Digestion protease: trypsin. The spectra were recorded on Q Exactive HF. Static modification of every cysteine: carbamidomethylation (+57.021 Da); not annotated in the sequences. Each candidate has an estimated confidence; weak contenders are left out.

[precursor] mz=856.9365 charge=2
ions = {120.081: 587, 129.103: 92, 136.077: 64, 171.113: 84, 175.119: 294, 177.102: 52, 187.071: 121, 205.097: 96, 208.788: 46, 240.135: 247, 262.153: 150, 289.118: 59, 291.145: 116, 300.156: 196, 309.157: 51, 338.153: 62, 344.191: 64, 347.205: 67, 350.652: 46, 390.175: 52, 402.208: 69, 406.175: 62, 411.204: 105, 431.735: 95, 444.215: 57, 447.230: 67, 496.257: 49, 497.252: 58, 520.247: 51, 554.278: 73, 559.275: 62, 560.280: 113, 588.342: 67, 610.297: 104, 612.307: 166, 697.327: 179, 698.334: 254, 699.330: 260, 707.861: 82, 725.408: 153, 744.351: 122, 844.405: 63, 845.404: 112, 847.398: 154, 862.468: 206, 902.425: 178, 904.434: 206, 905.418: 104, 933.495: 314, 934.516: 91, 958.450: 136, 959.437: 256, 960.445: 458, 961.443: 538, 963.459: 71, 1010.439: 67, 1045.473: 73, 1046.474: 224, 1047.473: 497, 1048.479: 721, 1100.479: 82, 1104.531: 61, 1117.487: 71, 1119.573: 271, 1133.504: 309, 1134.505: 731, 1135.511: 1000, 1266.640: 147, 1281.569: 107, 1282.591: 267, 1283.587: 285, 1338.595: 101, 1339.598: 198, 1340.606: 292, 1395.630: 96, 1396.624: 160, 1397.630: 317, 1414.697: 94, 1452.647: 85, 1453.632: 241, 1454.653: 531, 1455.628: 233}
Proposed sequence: GELFFWAHHQLTAR (prob. 0.99)
Mods: none; Elemental formula: C81H113N23O19; Calculated monoisotopic mass: 1711.8583 Da; Precursor mass error: +0.1 ppm; Matched intensity: 17%; Bond coverage: 10 of 13; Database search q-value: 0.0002; Measured neutral mass: 1711.858 Da; Stretches of unproven order: G1-E2, Q10-L11, T12-A13
Ions assigned:
120.081 → Imm-F
175.119 → y1+
187.071 → b2+
300.156 → b3+
347.205 → y3+
431.735 → y7++
447.230 → b4+
588.342 → y5+
725.408 → y6+
862.468 → y7+
933.495 → y8+
1119.573 → y9+
1266.640 → y10+